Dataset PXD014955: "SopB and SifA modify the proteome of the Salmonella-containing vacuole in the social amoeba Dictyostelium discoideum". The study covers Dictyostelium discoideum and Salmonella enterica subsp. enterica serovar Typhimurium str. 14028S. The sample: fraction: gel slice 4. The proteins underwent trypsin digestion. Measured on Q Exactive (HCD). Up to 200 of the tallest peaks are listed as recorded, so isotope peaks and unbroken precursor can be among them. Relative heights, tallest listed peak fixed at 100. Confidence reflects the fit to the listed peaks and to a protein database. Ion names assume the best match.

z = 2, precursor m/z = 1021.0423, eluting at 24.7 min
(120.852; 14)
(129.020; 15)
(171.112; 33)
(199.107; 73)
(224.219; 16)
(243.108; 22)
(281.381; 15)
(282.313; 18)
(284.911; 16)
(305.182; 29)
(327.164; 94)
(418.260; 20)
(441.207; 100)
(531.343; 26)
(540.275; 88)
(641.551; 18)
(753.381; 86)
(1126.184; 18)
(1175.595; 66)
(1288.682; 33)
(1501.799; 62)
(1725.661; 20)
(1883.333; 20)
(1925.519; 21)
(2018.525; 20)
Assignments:
a2 171.112
b2 199.107
internal QN 243.108
y3 305.182
b3 327.164
y4 418.260
b4 441.207
y5 531.343
b5 540.275
b7 753.381
y11 1175.595
y12 1288.682
y14 1501.799
Proposed sequence: [Formyl]-GIQNVNVLSEDEALLLSAK (prob. 90%)
Modifications: formylation on the N-terminus | Molecular formula: C88H149N23O32 | Matched intensity: 78% | Organism: Dictyostelium discoideum | Measured neutral mass: 2040.070 Da